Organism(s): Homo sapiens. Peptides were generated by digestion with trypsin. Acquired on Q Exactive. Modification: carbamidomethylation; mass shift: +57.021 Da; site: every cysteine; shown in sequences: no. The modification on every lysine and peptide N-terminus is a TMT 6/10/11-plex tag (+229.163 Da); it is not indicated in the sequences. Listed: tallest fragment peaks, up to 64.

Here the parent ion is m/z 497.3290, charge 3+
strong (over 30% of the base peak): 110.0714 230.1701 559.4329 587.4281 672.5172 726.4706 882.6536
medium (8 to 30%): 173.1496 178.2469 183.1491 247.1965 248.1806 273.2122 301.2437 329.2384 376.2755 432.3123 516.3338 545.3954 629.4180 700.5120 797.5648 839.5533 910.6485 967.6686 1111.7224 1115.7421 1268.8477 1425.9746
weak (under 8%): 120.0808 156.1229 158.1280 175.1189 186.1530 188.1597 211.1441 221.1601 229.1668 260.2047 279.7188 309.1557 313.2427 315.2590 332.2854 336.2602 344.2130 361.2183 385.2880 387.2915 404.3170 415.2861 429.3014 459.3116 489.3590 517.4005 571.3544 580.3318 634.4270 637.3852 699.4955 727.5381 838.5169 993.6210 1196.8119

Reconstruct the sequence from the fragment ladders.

The precursor appears at m/z 497.3290 with charge 3+; its neutral mass is 1488.965 Da.

b series from the N-terminal end, starting value H+ (1.007):
b1 587.4281: +586.4208 = K(+229.16) with the terminal +229.16
b2 700.5120: +113.0839 = L/I
b3 797.5648: +97.0528 = P
b4 910.6485: +113.0837 = L/I
b5 967.6686: +57.0201 = G
The last b ion falls 504.29 short of MH+ minus water, which corresponds to a gap that fits K(+229.16) + M(+15.99) (order open)

Result: KLPLG(504.29 Da), incomplete where a mass is shown. Each L may be isoleucine.

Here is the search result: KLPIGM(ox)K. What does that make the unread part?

The gap of 504.29 is M(ox)K(tmt), calculated 504.293.
Peptide mass: 1488.967 Da (calculated).

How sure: near certain, 99%
Ion assignments:
230.1701	intact tag
376.2755	y1
459.3116	y2-CH4SO
516.3338	y3-CH4SO
559.4329	a1
580.3318	y3
587.4281	b1
629.4180	y4-CH4SO
672.5172	a2
700.5120	b2
726.4706	y5-CH4SO
797.5648	b3
839.5533	y6-CH4SO
882.6536	a4
910.6485	b4
967.6686	b5